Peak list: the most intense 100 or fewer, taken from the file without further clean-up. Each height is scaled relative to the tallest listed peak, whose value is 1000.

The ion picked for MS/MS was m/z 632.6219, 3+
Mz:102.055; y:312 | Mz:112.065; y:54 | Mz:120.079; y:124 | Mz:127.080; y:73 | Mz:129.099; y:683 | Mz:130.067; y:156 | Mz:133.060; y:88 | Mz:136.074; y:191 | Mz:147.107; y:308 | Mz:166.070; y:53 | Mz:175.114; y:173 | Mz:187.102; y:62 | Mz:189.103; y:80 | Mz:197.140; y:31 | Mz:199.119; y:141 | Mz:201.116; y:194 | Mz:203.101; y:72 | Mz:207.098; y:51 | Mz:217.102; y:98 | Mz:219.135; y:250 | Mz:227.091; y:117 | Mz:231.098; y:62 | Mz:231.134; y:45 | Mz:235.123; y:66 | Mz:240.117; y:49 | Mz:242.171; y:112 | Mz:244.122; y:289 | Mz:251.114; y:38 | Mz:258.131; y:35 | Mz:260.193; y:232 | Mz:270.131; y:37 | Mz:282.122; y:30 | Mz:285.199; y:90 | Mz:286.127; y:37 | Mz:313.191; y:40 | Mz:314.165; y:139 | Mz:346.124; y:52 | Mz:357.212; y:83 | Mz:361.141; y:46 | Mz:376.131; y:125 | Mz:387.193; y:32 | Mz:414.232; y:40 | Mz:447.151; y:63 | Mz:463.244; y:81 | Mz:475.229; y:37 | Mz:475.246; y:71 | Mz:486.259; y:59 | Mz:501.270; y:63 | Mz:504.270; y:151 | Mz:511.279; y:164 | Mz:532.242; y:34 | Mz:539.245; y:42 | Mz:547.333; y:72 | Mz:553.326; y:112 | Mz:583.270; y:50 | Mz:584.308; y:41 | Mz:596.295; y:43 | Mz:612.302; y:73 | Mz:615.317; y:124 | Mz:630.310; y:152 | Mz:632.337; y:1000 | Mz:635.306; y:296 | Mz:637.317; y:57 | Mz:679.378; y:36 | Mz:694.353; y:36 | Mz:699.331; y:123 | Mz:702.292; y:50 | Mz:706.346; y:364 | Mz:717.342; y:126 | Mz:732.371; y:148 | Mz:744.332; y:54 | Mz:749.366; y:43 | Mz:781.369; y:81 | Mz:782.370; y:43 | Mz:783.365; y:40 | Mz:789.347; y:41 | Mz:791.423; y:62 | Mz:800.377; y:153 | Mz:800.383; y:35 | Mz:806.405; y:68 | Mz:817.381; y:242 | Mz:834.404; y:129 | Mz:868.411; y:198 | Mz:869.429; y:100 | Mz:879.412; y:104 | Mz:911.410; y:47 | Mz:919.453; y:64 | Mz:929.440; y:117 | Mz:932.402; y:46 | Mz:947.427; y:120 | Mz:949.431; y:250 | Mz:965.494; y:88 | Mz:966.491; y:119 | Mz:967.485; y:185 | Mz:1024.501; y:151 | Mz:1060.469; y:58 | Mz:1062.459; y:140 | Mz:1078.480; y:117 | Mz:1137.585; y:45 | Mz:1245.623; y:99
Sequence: KDIGSESTEDQAMEDIK
Certainty: 99%
Also possible: none in contention
PTMs: none
Precursor error: -1.4 ppm
Explained intensity: 32%
Peptide ends: one end was not made by the enzyme
Stretches of unproven order: K1-I3, E14-D15, I16-K17
Assignments: 260.193 = y2, 504.270 = y4, 635.306 = y5, 706.346 = y6, 834.404 = y7, 949.431 = y8, 1078.480 = y9, 357.212 = b3, 414.232 = b4, 501.270 = b5, 630.310 = b6, 717.342 = b7, 947.427 = b9, 1062.459 = b10, 486.259 = y4-H2O, 244.122 = y4-NH3++, 817.381 = y7-NH3, 932.402 = y8-NH3, 1060.469 = y9-H2O, 612.302 = b6-H2O, 699.331 = b7-H2O, 800.377 = b8-H2O, 929.440 = b9-H2O, 346.124 = int(TED), 102.055 = imm. E

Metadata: enzyme=trypsin.